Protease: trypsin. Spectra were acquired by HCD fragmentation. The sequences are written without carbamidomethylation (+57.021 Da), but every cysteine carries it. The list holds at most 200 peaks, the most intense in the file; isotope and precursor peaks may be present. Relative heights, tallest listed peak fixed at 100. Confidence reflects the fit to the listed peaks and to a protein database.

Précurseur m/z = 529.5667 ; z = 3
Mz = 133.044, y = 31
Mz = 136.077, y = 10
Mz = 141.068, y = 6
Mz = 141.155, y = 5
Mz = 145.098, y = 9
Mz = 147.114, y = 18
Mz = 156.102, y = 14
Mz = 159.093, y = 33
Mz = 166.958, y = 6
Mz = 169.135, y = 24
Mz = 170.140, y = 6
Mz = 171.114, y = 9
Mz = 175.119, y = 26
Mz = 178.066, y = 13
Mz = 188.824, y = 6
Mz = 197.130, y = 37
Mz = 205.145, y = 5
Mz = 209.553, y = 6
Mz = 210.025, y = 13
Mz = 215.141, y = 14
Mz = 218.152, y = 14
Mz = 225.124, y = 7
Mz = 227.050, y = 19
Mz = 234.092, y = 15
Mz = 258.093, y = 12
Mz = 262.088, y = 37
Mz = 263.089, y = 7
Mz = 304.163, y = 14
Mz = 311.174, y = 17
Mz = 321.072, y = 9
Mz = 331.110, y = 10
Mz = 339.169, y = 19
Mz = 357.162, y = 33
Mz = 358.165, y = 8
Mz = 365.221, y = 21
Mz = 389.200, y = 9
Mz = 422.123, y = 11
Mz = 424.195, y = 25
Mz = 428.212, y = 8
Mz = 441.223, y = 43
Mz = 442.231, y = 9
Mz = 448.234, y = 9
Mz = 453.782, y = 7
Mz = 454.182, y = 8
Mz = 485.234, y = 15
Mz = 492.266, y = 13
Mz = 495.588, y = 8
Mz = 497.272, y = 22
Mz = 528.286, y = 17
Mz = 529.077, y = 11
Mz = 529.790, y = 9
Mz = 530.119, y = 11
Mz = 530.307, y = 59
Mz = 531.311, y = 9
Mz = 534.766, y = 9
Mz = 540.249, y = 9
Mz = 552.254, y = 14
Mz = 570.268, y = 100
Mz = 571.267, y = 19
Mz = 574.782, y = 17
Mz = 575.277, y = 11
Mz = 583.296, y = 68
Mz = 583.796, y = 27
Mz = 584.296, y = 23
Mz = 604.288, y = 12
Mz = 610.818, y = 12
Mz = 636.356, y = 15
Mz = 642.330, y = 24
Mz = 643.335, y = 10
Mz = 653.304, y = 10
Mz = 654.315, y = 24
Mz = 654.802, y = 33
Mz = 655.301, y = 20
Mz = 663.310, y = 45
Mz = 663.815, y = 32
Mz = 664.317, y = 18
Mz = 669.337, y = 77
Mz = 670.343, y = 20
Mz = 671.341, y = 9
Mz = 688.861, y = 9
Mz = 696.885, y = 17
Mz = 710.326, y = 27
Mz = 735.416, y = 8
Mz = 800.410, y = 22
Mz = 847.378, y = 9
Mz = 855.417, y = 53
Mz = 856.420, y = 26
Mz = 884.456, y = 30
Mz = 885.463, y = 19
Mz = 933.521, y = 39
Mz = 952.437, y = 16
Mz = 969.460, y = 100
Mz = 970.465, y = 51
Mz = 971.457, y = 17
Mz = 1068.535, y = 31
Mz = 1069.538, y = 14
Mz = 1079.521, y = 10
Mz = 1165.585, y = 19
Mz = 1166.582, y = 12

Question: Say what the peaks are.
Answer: y1+ +R at 175.119, y2+ +E at 304.163, y3+ +H at 441.223, y4+ +E at 570.268, y5+ +V at 669.337, y6+ +W at 855.417, y6++ at 428.212, y7+ +N at 969.460, y7++ at 485.234, y8+ +V at 1068.535, y8++ at 534.766, y9+ +P at 1165.585, y9++ at 583.296, y9+++ at 389.200, y10++ +C at 663.310, b2+ +TC at 262.088, b3+ +C at 422.123, y3-NH3+ at 424.195, y4-H2O+ at 552.254, y7-NH3+ at 952.437, y9-NH3++ at 574.782, y10-NH3++ at 654.802, a2+ at 234.092, internal-PV-CO at 169.135, internal-PV at 197.130, internal-CP at 258.093, internal-PVN at 311.174, internal-CC at 321.072, internal-CPV at 357.162, C(cam) immonium at 133.044, W immonium at 159.093, internal-PV-CO 13C at 170.140, b2+ 13C at 263.089, internal-CPV 13C at 358.165, y4+ 13C at 571.267, y9++ 13C at 583.796, y9++ 13C2 at 584.296, y10-NH3++ 13C at 655.301, y10++ 13C at 663.815, y10++ 13C2 at 664.317, y5+ 13C at 670.343, y5+ 13C2 at 671.341, y6+ 13C at 856.420, y7+ 13C at 970.465, y8+ 13C at 1069.538, y9+ 13C at 1166.582

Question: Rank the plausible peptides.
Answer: TCCPVNWVEHER
Confidence: confident
Other candidates: none in contention